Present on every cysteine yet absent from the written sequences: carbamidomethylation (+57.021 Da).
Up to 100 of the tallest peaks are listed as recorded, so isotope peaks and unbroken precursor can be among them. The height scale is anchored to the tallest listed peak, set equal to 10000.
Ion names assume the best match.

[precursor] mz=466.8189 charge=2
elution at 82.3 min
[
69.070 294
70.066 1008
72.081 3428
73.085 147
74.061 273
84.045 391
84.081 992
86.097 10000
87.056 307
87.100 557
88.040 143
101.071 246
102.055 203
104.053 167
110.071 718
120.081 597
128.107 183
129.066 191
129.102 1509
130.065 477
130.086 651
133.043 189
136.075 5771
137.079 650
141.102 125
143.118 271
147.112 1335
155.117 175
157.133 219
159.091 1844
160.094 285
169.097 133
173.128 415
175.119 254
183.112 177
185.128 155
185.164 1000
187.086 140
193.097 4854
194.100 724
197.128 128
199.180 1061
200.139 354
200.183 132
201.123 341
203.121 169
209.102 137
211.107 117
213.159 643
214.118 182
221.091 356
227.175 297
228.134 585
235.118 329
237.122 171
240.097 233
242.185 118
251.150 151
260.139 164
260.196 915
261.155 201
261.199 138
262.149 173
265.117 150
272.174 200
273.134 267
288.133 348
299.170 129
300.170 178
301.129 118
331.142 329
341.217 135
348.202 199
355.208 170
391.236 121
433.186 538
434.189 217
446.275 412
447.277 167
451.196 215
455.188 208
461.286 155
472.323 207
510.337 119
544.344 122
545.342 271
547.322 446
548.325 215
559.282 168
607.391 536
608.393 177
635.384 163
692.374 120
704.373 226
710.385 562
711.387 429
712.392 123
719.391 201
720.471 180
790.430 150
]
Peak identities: 86.10 is Imm-L/I; 72.08 is Imm-V; 129.10 is y1-H2O; 147.11 is y1; 70.07 is Imm-P; 185.16 is a2; 84.08 is Imm-K-NH3; 260.20 is y2; 110.07 is Imm-H; 130.09 is y1-NH3; 213.16 is b2; 87.10 is Imm-L/I 13C; 607.39 is y5; 348.20 is internal IPH; 720.47 is y6; 608.39 is y5 13C; 461.29 is internal IPHL; 73.09 is Imm-V 13C; 261.20 is y2 13C; 510.34 is y4; 242.19 is y2-H2O
Likeliest peptide: LVIPHLLK [confident]
Molecular formula: C46H81N11O9; Calculated mass: 931.6219 Da; Precursor mass error: +1.5 ppm; Matched intensity: 43%; Cleavages seen: 5 of 7

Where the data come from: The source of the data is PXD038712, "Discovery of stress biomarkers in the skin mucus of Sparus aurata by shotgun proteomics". Sample source (organism): Sparus aurata. Recorded for this sample: material: skin mucus; treatment: hypoxia. The peptides result from digestion with trypsin. The mass spectrometer was Q Exactive.